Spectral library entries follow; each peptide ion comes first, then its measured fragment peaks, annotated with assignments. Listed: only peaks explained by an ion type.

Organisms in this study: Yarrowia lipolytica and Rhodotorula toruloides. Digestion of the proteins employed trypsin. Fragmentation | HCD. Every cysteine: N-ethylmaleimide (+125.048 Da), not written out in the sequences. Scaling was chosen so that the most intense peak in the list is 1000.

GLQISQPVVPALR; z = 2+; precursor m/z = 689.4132
143.117/64 "a2";
169.133/22 "internal PV-CO";
171.111/78 "b2";
175.118/27 "y1";
197.127/44 "internal PV";
216.098/31 "internal SQ";
242.149/40 "internal LQ";
299.171/386 "b3";
412.255/78 "b4";
456.293/284 "y4";
481.278/34 "b5-H2O";
499.285/73 "b5";
555.362/46 "y5";
595.353/37 "y11-H2O^2";
609.335/49 "b6-H2O";
627.348/43 "b6";
654.435/30 "y6";
751.482/1000 "y7";
879.541/193 "y8";
948.550/28 "y9-H2O";
949.546/29 "y9-NH3";
966.572/543 "y9";
1079.654/219 "y10"
Certainty: confident